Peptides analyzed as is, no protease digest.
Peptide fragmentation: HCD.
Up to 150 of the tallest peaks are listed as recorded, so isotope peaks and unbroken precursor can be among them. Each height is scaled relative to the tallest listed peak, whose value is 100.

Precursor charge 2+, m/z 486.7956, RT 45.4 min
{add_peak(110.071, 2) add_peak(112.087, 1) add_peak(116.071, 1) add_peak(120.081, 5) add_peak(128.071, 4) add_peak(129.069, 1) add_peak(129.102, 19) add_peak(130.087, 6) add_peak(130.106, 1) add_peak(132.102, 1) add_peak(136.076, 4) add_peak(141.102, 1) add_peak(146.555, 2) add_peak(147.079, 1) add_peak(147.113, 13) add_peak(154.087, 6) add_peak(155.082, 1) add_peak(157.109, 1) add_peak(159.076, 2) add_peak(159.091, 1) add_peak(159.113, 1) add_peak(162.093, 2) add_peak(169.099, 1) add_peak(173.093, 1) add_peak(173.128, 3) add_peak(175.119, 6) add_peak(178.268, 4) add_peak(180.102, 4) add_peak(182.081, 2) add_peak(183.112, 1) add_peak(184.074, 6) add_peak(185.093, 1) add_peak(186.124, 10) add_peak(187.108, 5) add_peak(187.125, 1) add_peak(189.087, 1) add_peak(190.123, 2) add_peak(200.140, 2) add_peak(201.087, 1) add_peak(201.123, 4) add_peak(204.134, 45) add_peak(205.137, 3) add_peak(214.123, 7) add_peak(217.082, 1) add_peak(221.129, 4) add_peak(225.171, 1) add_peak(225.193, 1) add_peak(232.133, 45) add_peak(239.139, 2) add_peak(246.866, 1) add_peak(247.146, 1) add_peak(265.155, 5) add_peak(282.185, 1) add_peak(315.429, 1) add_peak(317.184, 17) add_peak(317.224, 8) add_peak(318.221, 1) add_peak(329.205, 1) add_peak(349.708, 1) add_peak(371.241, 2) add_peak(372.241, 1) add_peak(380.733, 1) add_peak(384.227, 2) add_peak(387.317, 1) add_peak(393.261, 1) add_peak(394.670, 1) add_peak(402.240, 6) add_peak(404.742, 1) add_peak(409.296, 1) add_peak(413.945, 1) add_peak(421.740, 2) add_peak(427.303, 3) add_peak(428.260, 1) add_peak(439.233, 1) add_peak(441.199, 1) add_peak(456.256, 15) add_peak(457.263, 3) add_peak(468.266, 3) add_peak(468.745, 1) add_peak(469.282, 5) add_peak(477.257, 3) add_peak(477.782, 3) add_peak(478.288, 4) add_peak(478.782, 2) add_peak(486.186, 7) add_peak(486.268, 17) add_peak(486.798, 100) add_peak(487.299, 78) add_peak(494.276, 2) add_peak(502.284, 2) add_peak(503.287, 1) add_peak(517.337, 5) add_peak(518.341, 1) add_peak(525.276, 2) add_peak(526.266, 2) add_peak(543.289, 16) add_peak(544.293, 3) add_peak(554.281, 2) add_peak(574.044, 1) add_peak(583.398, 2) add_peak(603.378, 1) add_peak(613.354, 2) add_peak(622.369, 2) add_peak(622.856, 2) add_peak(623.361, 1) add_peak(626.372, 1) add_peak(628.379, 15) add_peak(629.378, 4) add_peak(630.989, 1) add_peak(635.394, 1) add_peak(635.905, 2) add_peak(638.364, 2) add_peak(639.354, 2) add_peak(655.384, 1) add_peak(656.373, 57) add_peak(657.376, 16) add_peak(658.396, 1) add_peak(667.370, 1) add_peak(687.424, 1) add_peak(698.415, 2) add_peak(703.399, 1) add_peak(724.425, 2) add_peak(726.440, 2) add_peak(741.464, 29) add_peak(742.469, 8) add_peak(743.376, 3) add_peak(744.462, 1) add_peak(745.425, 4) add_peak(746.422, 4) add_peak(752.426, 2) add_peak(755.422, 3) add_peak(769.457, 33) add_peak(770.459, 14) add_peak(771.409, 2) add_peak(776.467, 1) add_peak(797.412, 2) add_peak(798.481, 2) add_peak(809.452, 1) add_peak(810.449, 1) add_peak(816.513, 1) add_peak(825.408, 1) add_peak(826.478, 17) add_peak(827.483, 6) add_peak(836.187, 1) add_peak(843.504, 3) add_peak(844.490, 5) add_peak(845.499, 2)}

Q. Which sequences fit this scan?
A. RLADSLIGK
Match confidence: confident, 99%

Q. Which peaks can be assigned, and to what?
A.
112.087 → imm(R-NH3)
129.102 → y(1)-H2O
130.087 → y(1)-NH3
130.106 → y(1)-H2O M+1
147.113 → y(1)
173.128 → int. SL-CO
183.112 → int. SL-H2O
186.124 → y(2)-H2O
187.108 → y(2)-NH3
187.125 → y(2)-H2O M+1
201.123 → int. SL
204.134 → y(2)
205.137 → y(2) M+1
404.742 → b(8)-H2O++
428.260 → a(4)
439.233 → b(4)-NH3
456.256 → b(4)
457.263 → b(4) M+1
478.288 → precursor-NH3++
486.798 → precursor++
487.299 → precursor++ M+1
517.337 → y(5)
518.341 → y(5) M+1
525.276 → b(5)-H2O
526.266 → b(5)-NH3
543.289 → b(5)
544.293 → b(5) M+1
628.379 → a(6)
629.378 → a(6) M+1
638.364 → b(6)-H2O
656.373 → b(6)
657.376 → b(6) M+1
703.399 → y(7)
741.464 → a(7)
742.469 → a(7) M+1
752.426 → b(7)-NH3
769.457 → b(7)
770.459 → b(7) M+1
798.481 → a(8)
809.452 → b(8)-NH3
810.449 → b(8)-NH3 M+1
826.478 → b(8)
827.483 → b(8) M+1